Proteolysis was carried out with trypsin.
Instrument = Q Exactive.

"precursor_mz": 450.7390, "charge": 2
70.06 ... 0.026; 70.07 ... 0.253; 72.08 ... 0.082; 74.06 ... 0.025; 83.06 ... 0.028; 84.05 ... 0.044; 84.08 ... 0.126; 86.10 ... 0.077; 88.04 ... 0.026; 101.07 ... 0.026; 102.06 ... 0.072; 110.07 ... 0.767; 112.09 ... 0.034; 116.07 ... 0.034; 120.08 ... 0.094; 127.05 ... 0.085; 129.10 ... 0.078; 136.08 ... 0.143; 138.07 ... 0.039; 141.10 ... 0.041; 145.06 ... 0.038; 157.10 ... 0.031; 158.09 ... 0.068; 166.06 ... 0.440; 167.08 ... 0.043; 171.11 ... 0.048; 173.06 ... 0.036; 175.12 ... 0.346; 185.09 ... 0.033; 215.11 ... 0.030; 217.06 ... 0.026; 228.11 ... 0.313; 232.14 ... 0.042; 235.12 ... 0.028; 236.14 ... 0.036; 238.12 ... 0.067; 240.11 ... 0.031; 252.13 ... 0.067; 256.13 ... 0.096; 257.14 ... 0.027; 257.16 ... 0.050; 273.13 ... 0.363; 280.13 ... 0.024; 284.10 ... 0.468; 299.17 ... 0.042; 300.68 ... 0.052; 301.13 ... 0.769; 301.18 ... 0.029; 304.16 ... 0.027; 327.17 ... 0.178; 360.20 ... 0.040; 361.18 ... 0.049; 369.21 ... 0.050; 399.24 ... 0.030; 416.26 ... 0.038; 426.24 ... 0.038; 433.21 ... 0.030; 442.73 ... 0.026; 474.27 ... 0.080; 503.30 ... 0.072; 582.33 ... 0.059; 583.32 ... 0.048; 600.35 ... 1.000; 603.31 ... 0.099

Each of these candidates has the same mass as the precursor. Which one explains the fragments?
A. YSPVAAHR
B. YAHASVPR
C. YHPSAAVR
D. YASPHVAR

YHPSAAVR, choice C. Matched b and y ion counts: 2 for A, 2 for B, 7 for C and 2 for D.

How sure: very high
Fragment assignments: 70.07 (P immonium); 72.08 (V immonium); 110.07 (H immonium); 112.09 (R-NH3 immonium); 136.08 (Y immonium); 157.10 (internal PS-CO); 158.09 (y(1)-NH3); 167.08 (internal PS-H2O); 171.11 (internal AV); 175.12 (y(1)); 185.09 (internal PS); 235.12 (internal HP); 238.12 (internal PSA-H2O); 256.13 (internal PSA); 257.16 (y(2)-NH3); 273.13 (a(2)); 300.68 (y(6)++); 301.13 (b(2)); 327.17 (internal PSAA); 360.20 (y(7)-H2O++); 369.21 (y(7)++); 399.24 (y(4)-NH3); 416.26 (y(4)); 426.24 (internal PSAAV); 503.30 (y(5)); 582.33 (y(6)-H2O); 583.32 (y(6)-NH3); 600.35 (y(6))